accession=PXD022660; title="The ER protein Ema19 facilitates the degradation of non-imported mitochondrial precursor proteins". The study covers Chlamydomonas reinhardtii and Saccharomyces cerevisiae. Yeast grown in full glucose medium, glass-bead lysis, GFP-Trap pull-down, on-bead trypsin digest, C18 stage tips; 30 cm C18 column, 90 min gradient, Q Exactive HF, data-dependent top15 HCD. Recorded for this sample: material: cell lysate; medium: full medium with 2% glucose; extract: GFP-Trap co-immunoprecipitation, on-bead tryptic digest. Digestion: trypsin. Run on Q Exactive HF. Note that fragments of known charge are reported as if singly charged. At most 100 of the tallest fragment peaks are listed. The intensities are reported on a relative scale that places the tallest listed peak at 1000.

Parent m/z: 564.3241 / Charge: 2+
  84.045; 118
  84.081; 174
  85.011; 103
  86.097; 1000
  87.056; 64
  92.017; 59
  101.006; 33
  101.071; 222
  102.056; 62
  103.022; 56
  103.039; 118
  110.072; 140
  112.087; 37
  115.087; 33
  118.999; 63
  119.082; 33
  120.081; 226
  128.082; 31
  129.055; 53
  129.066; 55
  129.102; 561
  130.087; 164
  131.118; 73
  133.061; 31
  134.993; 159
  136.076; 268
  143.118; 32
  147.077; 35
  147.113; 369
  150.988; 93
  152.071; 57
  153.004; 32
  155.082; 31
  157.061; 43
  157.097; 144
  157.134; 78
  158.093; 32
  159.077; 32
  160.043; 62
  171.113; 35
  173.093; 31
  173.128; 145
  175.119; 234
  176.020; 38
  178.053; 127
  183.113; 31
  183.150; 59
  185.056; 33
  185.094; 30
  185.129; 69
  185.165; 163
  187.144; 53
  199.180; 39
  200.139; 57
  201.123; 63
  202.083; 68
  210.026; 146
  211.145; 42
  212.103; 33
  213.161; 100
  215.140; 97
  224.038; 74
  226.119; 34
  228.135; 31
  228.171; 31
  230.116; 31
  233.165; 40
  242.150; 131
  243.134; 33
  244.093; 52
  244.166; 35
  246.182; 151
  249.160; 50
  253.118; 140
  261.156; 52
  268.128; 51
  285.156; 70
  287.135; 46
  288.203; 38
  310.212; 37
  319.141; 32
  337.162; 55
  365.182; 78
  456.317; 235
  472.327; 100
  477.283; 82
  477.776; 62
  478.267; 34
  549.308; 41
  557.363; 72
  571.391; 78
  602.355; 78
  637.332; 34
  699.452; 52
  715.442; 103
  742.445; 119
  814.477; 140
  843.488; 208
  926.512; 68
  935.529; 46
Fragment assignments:
- imm. Q-NH3, 84.05
- imm. K-NH3, 84.08
- imm. L/I, 86.10
- imm. Q, 101.07
- a1+, 129.10
- y1-NH3+, 130.09
- y1+, 147.11
- b1+, 157.10
- y2-H2O+, 228.17
- y2+, 246.18
- b2-NH3+, 268.13
- b2+, 285.16
- QTG internal, 287.14
- PIV internal, 310.21
- y4+, 456.32
- y5+, 557.36
- y7+, 742.45
- y8+, 843.49
Proposed peptides:
1. (carb)-LQTGQTPIVK, 0.90
Modified residues: carbamylation on the N-terminus
Theoretical neutral mass: 1126.6346 Da
Bonds covered: 7 of 9
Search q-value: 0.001
Precursor neutral mass: 1126.634 Da
Order taken from the database: G4-Q5, P7-I8